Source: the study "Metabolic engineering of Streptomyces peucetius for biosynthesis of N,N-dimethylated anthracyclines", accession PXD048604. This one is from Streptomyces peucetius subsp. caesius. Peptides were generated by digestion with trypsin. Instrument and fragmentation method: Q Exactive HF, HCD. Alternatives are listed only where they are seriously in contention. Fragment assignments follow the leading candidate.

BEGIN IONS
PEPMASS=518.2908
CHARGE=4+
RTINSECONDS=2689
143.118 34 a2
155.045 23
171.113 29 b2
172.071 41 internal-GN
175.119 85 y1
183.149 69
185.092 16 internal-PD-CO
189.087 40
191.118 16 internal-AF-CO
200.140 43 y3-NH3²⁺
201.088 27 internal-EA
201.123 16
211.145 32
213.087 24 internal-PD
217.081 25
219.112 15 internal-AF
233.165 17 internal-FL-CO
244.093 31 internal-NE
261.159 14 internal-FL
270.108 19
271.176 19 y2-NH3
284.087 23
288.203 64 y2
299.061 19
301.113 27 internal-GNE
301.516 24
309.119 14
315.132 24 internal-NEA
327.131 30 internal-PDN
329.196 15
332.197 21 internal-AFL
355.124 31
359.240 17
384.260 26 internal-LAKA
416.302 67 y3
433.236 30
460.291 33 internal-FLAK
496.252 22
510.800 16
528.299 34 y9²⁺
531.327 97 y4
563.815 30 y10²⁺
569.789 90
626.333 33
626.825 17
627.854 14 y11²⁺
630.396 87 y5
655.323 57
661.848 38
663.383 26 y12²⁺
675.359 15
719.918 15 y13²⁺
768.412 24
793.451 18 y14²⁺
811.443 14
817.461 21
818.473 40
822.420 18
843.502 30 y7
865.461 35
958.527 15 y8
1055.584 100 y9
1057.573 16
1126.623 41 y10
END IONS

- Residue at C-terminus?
  Arginine (R)

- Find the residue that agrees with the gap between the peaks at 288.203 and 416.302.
  The gap equals 128.099 and corresponds to lysine (K), which has a residue mass of 128.095.

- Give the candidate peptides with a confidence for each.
  1. LGNEAFLAKAPDNVVDKIR - almost certain, 99%

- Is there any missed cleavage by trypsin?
  Yes: after K9 and K17 (2 in all).

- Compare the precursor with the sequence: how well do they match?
  That is an error of +3.5 ppm, since the calculated m/z is 518.2890.

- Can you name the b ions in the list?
  b2.

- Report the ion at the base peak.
  The peak at m/z 1055.584 comes from y9, that is, the last 9 residues (PDNVVDKIR), charge 1+.